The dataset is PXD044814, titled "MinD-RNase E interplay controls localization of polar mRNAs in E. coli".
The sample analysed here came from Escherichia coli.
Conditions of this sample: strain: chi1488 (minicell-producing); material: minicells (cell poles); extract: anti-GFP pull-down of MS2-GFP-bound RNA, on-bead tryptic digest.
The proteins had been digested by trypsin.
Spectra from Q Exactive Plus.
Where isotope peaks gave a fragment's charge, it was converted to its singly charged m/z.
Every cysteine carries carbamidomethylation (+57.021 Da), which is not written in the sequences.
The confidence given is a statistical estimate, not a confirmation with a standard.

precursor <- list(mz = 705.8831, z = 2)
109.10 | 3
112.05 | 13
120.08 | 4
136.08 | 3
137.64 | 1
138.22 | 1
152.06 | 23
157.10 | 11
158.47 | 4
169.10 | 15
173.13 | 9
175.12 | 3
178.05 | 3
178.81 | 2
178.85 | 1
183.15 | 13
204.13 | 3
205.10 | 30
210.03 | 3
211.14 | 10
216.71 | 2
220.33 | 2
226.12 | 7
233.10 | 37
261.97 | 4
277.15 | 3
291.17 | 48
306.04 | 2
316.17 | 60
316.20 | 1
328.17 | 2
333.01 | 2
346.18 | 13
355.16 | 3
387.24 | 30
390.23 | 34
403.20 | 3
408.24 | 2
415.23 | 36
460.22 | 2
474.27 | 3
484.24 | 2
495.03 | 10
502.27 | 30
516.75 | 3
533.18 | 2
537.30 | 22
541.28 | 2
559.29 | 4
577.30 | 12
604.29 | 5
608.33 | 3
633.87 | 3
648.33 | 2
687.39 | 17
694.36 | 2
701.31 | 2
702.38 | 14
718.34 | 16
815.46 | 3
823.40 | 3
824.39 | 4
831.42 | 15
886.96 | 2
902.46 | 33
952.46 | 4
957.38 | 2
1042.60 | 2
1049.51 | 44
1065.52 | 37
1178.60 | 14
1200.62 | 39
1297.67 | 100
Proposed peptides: {"LPPEQVVAEVSSR": "fairly confident, 90%"}
Theoretical neutral mass: 1409.7514 Da
Intensity explained: 21%
Backbone bonds with an ion: 5 of 12
From protein: Tol-Pal system protein TolR (tolR, P0ABV8)
Position in protein: 86-98
Species: Escherichia coli
Marked peaks: y12 (1297.67), y11 (1200.62), a2 (183.15), y5 (577.30), b2 (211.14), y5-H2O (559.29), y1 (175.12), int(PEQ) (355.16), y6 (648.33)